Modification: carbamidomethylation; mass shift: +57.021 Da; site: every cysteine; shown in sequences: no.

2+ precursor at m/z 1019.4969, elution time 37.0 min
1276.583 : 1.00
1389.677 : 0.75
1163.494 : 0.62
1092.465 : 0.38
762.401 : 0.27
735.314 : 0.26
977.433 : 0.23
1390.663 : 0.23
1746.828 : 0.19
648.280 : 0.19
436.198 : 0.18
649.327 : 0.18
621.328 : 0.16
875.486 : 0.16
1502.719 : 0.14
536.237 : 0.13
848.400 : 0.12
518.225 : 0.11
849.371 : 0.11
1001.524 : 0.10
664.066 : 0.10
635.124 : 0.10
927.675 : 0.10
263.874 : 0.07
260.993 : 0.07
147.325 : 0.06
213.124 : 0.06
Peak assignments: y11 (1276.58); y12 (1389.68); y10 (1163.49); y9 (1092.47); b6 (762.40); y6 (735.31); y8 (977.43); y15 (1746.83); y5 (648.28); y3 (436.20); b5 (649.33); a5 (621.33); b7 (875.49); b4 (536.24); y7 (848.40); b4-H2O (518.23)
Assignment: YKDEIILADEISPDTCR, probability 0.99
Theoretical neutral mass: 2036.9725 Da; Precursor error: +3.3 ppm; Protein: Phosphoribosylaminoimidazole-succinocarboxamide synthase (purC, B0MBN9); Protein's organism: Anaerostipes caccae; Order taken from the database: Y1-K2, D3-E4, P13-D14, T15-R17

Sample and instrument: Species listed for the study: Anaerostipes caccae and Pseudoramibacter alactolyticus. Recorded for this sample: material: cells; time: mid-exponential phase. Protease: trypsin. Spectra were recorded on Q Exactive using HCD fragmentation.